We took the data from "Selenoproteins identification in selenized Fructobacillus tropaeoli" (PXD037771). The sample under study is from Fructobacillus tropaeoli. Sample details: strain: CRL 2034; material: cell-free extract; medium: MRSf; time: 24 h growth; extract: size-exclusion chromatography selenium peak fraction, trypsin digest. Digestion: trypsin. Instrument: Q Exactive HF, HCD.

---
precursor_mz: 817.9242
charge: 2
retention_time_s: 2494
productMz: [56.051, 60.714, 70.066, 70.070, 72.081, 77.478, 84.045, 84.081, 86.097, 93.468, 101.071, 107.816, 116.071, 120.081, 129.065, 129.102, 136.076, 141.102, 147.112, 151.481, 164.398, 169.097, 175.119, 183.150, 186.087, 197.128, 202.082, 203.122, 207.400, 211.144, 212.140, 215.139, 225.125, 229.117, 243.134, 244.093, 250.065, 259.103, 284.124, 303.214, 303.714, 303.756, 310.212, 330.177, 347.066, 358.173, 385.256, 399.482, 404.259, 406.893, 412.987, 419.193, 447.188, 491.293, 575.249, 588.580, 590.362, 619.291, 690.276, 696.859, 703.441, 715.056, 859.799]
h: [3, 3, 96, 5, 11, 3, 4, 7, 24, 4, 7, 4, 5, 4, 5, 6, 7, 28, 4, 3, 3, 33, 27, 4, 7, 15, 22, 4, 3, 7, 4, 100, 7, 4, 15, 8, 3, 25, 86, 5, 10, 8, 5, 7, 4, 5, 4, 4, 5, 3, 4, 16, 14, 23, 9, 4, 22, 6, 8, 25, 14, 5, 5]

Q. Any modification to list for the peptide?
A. No.

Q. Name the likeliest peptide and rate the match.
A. EIPADYQDIVSTKR, 0.99

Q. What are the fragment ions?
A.
| m/z | ion |
|---|---|
| 70.07 | immonium P |
| 72.08 | immonium V |
| 84.05 | immonium E-H2O |
| 84.08 | immonium K-NH3 |
| 86.10 | immonium L/I |
| 101.07 | immonium Q |
| 136.08 | immonium Y |
| 141.10 | PA-CO internal |
| 169.10 | PA internal |
| 175.12 | y1 |
| 183.15 | IP-CO internal |
| 211.14 | IP internal |
| 215.14 | a2 |
| 225.13 | b2-H2O |
| 229.12 | DI internal |
| 243.13 | b2 |
| 244.09 | QD internal |
| 284.12 | PAD internal |
| 303.21 | y2 |
| 404.26 | y3 |
| 447.19 | PADY internal |
| 491.29 | y4 |
| 575.25 | PADYQ internal |
| 590.36 | y5 |
| 690.28 | PADYQD internal |
| 696.86 | y12 2+ |
| 703.44 | y6 |

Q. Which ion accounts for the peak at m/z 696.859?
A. m/z 696.859: y12 2+, the last 12 residues (PADYQDIVSTKR), charge 2+.